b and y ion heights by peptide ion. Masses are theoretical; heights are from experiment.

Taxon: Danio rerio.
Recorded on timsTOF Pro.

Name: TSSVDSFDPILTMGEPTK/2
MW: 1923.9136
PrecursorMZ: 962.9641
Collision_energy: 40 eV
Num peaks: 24
248.160 21 y2
276.119 93 b3
345.213 24 y3
375.187 59 b4
474.256 12 y4
490.214 48 b5
531.277 100 y5
577.246 9 b6
662.318 57 y6
724.315 47 b7
763.365 58 y7
839.342 77 b8
876.450 49 y8
936.395 39 b9
989.534 9 y9
1049.479 20 b10
1086.586 54 y10
1162.563 38 b11
1201.613 22 y11
1263.610 9 b12
1348.682 31 y12
1394.651 24 b13
1435.714 11 y13
1550.741 10 y14

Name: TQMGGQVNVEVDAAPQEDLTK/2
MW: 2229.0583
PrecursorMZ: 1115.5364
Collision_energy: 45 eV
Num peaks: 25
230.114 49 b2
248.160 54 y2
361.154 51 b3
361.245 48 y3
418.175 53 b4
475.197 27 b5
476.271 46 y4
603.256 100 b6
605.314 24 y5
702.324 97 b7
733.373 38 y6
816.367 86 b8
830.425 77 y7
901.463 54 y8
915.435 51 b9
972.500 26 y9
1044.478 23 b10
1087.527 32 y10
1143.546 10 b11
1186.595 26 y11
1258.573 10 b12
1315.638 19 y12
1329.610 54 b13
1400.647 22 b14
1414.706 34 y13

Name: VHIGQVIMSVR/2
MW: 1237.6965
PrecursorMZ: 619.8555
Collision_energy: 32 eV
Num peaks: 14
237.135 50 b2
350.219 31 b3
361.219 18 y3
407.240 9 b4
492.260 11 y4
535.299 48 b5
605.344 37 y5
634.367 43 b6
704.412 44 y6
747.451 36 b7
832.471 16 y7
878.492 37 b8
889.492 100 y8
1002.576 44 y9

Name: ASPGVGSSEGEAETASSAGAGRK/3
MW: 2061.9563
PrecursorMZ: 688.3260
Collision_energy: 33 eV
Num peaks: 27
313.151 8 b4
323.685 50 y7++
360.235 19 y3
367.201 33 y8++
402.720 50 y9++
412.219 57 b5
431.272 52 y4
453.244 21 y10++
488.294 100 y5
556.273 32 b7
559.331 77 y6
643.305 33 b8
646.315 8 y14++
646.363 87 y7
710.837 43 y15++
733.395 20 y8
754.353 49 y16++
772.347 8 b9
797.869 11 y17++
804.432 34 y9
826.380 37 y18++
875.914 8 y19++
904.424 20 y20++
905.480 22 y10
952.951 18 y21++
1034.522 19 y11
1234.602 18 y13

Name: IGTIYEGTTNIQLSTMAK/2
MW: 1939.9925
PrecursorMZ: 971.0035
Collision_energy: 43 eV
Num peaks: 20
218.150 25 y2
272.160 100 b3
349.190 47 y3
385.245 75 b4
450.238 39 y4
537.270 37 y5
548.308 60 b5
650.354 48 y6
677.350 21 b6
734.372 28 b7
778.413 62 y7
835.420 25 b8
891.497 12 y8
936.467 36 b9
1005.540 21 y9
1106.587 45 y10
1163.594 14 b11
1264.657 23 y12
1393.699 22 y13
1556.762 11 y14

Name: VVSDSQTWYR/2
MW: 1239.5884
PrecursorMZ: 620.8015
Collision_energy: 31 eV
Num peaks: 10
338.182 61 y2
401.203 43 b4
524.262 100 y3
616.294 79 b6
625.309 44 y4
753.368 36 y5
840.400 25 y6
955.427 36 y7
1042.459 21 y8
1141.527 59 y9

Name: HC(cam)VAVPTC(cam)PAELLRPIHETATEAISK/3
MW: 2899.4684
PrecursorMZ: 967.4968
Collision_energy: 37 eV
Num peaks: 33
347.229 25 y3
397.165 4 b3
418.266 20 y4
468.202 26 b4
547.309 14 y5
567.271 40 b5
648.356 4 y6
664.324 4 b6
719.393 4 y7
726.894 18 y13++
765.371 5 b7
802.905 4 b14++
820.441 23 y8
839.978 24 y15++
907.974 4 b16++
925.402 6 b8
940.018 8 y17++
949.484 18 y9
988.544 30 y18++
1041.025 18 b18++
1086.543 9 y10
1119.083 5 y20++
1127.067 9 b20++
1167.610 100 y21++
1217.144 18 y22++
1242.112 20 b22++
1252.662 16 y23++
1277.631 16 b23++
1296.679 4 y12
1302.197 13 y24++
1334.173 8 b24++
1335.618 19 b12
1382.212 14 y25++

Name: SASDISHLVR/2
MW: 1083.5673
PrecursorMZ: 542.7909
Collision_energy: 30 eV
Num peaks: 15
246.108 3 b3
274.187 13 y2
361.135 40 b4
387.271 29 y3
474.219 12 b5
524.330 55 y4
561.251 8 b6
611.362 100 y5
698.310 8 b7
724.446 59 y6
811.394 7 b8
839.473 15 y7
910.463 9 b9
926.505 50 y8
997.543 9 y9

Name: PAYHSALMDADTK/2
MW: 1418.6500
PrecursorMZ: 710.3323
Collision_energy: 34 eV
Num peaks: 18
248.160 100 y2
332.160 19 b3
363.187 38 y3
434.225 23 y4
469.219 47 b4
549.251 56 y5
556.251 39 b5
627.289 38 b6
680.292 67 y6
740.373 52 b7
793.376 40 y7
864.413 20 y8
871.413 43 b8
951.445 28 y9
986.440 33 b9
1057.477 8 b10
1088.504 46 y10
1172.504 23 b11

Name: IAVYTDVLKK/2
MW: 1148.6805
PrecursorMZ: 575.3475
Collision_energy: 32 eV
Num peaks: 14
185.128 38 b2
275.208 22 y2
284.197 81 b3
388.292 67 y3
487.360 61 y4
548.308 29 b5
602.387 94 y5
663.335 20 b6
703.435 100 y6
762.403 61 b7
866.498 52 y7
875.487 58 b8
965.567 62 y8
1036.604 71 y9